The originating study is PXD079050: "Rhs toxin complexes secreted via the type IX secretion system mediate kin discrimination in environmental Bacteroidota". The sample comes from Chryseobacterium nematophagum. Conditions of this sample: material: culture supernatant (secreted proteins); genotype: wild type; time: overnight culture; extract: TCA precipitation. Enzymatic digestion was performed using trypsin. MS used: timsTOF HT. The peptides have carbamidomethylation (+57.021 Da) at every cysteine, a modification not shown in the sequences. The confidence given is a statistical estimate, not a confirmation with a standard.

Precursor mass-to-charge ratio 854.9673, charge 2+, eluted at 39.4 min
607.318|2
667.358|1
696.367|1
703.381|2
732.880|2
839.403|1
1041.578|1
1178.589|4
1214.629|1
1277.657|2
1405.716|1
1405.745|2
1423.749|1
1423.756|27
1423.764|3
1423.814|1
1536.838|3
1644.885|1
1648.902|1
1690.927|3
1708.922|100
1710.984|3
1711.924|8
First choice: ATIPIGDEGRNPIEVK
Conf.: 0.85
PTMs: none | Molecular formula: C74H125N21O25 | Matched intensity: 80% | Bond coverage: 4 of 15 | Specificity: one end was not made by the enzyme | Order taken from the database: A1-T2, P4-I5, G6-D7, E8-K16
Peak annotations: y11^2 = 607.32; y13-H2O^2 = 703.38; y9 = 1041.58; y13-H2O = 1405.75; y13 = 1423.76; y14 = 1536.84; parent = 1708.92